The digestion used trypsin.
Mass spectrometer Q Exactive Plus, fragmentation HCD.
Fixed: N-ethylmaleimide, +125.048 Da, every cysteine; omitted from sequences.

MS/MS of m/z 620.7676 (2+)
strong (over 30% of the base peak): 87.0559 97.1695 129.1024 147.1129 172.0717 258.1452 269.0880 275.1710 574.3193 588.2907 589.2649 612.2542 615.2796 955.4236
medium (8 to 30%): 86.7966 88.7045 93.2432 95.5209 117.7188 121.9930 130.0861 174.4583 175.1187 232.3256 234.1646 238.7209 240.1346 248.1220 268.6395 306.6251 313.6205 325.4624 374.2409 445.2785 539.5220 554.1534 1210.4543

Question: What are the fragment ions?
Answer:
- imm. N, 87.0559
- y1-H2O, 129.1024
- y1-NH3, 130.0861
- y1, 147.1129
- b2, 172.0717
- y2-NH3, 258.1452
- b3-NH3, 269.0880
- y2, 275.1710
- y3, 374.2409
- y4, 445.2785
- y5, 574.3193
- parent-NH3++, 612.2542
- y8, 955.4236

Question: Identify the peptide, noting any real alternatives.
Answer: GNNSM(+15.99)M(+15.99)EAVQK
Match confidence: secure, 99%
Alternative assignments: -

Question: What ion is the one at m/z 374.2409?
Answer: m/z 374.2409 = y3; the last 3 residues (VQK), charge 1+.

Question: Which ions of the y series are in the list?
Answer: y1, y2, y3, y4, y5 and y8.

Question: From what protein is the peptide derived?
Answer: Protein strawberry notch (sno, A8JUV0), residues 344 to 354.